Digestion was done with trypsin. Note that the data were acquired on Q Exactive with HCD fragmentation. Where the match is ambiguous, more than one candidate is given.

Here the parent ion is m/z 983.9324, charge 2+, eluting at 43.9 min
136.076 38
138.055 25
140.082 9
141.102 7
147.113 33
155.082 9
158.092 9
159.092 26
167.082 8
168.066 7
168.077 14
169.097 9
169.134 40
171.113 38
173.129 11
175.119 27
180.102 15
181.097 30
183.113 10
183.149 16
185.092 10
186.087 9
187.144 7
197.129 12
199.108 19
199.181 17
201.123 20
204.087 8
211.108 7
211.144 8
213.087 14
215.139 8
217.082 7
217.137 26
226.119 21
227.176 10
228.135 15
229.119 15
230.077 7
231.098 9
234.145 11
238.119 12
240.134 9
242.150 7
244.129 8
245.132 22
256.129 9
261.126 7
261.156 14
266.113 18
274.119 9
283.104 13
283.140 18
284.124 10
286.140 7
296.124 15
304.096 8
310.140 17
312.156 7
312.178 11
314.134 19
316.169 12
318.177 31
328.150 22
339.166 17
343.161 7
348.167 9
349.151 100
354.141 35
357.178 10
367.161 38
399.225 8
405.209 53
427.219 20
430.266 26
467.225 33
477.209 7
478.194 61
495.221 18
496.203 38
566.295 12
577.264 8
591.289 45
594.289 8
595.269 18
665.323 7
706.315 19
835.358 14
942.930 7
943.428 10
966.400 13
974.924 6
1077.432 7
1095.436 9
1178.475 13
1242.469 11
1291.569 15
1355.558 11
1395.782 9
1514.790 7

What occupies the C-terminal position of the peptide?
K, lysine.

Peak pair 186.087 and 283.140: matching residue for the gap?
That is a gap of 97.053, so it matches proline (P) (residue mass 97.053).

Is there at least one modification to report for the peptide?
Yes, it carries oxidation on M8.

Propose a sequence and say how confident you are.
QGPTEVLM(+15.99)EMEDWSGNK
How sure: 0.99

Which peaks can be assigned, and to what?
y1+ (147.113), y2+ (261.156), y3+ (318.177), y4+ (405.209), y5+ (591.289), y6+ (706.315), y7+ (835.358), y8+ (966.400), y9+ (1095.436), y10+ (1242.469), y11+ (1355.558), b2+ (186.087), b3+ (283.140), y2-NH3+ (244.129), y9-H2O+ (1077.432), y10-CH4SO+ (1178.475), y11-CH4SO+ (1291.569), b2-H2O+ (168.077), b3-NH3+ (266.113), b4-NH3+ (367.161), b5-H2O+ (495.221), b5-NH3+ (496.203), b6-H2O+ (594.289), b6-NH3+ (595.269), a2+ (158.092), p-H2O++ (974.924), internal GPT-H2O (238.119), internal GPT (256.129), internal PTE-H2O (310.140), internal PTE (328.150), internal PTEV (427.219), Imm-W (159.092)

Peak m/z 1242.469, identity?
The ion y10+ gives the peak at m/z 1242.469; it corresponds to the last 10 residues (MEMEDWSGNK), charge 1+.